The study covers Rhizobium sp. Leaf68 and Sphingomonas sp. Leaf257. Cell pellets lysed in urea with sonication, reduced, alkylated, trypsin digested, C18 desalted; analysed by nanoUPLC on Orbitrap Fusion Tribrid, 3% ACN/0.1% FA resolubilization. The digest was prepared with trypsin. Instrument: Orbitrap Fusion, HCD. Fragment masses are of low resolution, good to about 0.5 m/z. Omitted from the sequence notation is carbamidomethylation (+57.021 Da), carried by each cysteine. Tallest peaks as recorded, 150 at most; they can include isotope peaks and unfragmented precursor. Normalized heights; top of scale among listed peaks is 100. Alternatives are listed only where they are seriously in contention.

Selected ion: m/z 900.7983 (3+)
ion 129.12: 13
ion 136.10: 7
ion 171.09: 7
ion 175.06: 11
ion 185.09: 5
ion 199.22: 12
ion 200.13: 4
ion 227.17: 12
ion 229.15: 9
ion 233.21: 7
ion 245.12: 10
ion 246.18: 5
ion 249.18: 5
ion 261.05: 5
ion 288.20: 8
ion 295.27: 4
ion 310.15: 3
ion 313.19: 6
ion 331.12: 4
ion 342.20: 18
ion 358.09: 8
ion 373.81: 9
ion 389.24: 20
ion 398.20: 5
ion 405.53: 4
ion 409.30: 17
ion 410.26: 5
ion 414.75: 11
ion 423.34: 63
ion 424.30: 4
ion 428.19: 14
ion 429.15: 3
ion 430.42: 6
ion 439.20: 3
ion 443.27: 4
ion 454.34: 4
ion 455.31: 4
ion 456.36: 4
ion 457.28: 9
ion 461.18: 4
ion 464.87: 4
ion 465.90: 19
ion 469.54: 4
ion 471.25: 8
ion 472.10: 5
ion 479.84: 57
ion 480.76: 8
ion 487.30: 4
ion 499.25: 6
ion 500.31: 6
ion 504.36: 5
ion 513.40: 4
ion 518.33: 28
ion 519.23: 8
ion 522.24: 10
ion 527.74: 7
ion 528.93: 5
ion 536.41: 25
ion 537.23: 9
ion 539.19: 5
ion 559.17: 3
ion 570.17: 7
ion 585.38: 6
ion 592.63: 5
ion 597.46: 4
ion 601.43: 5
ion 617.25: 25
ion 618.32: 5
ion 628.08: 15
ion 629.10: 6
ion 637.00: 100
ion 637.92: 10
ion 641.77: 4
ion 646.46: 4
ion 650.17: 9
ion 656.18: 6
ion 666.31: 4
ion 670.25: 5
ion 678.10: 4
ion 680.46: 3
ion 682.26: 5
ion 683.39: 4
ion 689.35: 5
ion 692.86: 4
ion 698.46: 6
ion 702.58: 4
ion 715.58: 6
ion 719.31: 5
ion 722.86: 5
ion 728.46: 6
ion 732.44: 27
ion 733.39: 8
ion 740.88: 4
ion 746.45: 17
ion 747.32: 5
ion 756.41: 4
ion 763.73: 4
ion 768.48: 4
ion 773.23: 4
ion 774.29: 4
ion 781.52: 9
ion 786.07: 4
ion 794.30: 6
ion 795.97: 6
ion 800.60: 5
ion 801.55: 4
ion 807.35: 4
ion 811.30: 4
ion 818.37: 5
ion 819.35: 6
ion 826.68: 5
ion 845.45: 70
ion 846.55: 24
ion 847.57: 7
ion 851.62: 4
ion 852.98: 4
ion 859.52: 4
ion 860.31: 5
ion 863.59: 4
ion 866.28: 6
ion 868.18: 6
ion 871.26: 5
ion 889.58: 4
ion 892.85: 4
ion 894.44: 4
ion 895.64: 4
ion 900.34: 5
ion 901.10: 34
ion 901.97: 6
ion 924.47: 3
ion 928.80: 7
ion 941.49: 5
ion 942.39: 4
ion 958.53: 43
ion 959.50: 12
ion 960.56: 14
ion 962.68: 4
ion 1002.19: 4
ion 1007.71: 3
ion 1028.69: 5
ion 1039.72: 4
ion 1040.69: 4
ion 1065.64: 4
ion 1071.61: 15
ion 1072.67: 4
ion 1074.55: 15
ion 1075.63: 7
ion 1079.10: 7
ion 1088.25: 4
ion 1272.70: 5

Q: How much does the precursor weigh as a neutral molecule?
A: Subtract 1.00728 from the m/z and multiply the result by 3: 2699.373 Da.

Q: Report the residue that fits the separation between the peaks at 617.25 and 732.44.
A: A difference of 115.19 is observed; it matches aspartate (D), residue mass 115.03.

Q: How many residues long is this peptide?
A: A total of 24 residues.

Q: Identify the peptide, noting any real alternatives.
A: M[Oxidation]LKEGGNVLLLDEPTNDLDVETLR (98%)

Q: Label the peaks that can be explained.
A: y1 = 175.06; a2 = 233.21; y2 = 288.20; b7^2+ = 373.81; y3 or b3 = 389.24; b8^2+ or y7^2+ = 423.34; b9^2+ = 479.84; y4 or b4 = 518.33; b10^2+ = 536.41; y5 = 617.25; y5 isotope = 618.32; y11^2+ = 637.00; y6 = 732.44; y6 isotope = 733.39; b7 = 746.45; b7 isotope = 747.32; b8 or y7 = 845.45; b9 = 958.53; b9 isotope = 959.50; y8 = 960.56; b10 = 1071.61; b10 isotope = 1072.67; y9 = 1074.55; y9 isotope = 1075.63; y11 = 1272.70